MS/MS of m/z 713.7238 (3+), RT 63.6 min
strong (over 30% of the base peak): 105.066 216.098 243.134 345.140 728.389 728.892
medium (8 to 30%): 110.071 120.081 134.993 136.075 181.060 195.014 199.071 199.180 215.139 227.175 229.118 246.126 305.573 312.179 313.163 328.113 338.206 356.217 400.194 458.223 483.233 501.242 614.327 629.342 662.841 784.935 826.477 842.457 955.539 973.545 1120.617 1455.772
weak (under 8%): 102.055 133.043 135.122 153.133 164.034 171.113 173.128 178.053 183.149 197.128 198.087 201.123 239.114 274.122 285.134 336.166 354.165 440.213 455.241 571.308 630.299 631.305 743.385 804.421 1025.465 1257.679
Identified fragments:
153.133: y1 +K[Label:13C(6)]
313.163: y2 +C[Carbamidomethyl]
400.194: y3 +S
501.242: y4 +T
614.327: y5 +L
826.477: y7 +IV
973.545: y8 +F
1120.617: y9 +F
1257.679: y10 +H
629.342: y10++
1455.772: y12 +PT
728.389: y12++
784.935: y13++ +I
216.098: b2 +SQ
345.140: b3 +E
458.223: b4 +I
571.308: b5 +L
135.122: y1-H2O
483.233: y4-H2O
955.539: y8-H2O
198.087: b2-H2O
199.071: b2-NH3
328.113: b3-NH3
440.213: b4-H2O
197.128: LT-H2O internal
199.180: IL-CO internal
215.139: LT internal
227.175: IL internal
239.114: TH internal
243.134: EI internal
285.134: HF internal
336.166: PTH internal
338.206: EIL-H2O internal
356.217: EIL internal
630.299: PTHFF internal
743.385: PTHFFI internal
102.055: E immonium
110.071: H immonium
120.081: F immonium
133.043: C(cam) immonium
728.892: y12++ M+1
First choice: SQEILIPTHFFIVLTSC[Carbamidomethyl]K[Label:13C(6)]
Match confidence: firm
Modifications: carbamidomethylation on C17 and a heavy SILAC label on K18; Chemical formula: C93[13C]6H157N23O27S; Share of listed intensity explained: 75%; Backbone bonds with an ion: 14 of 17; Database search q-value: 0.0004; Protein: Ectonucleotide pyrophosphatase/phosphodiesterase family member 1 (Enpp1, P06802); Location: 803-820; Organism: Mus musculus; Measured neutral mass: 2138.150 Da

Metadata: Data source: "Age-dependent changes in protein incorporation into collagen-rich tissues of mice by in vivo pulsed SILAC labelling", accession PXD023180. The sample was prepared from Mus musculus. The sample: treatment: pulsed SILAC heavy lysine diet. Digestion enzyme: trypsin. Fragmentation method: HCD.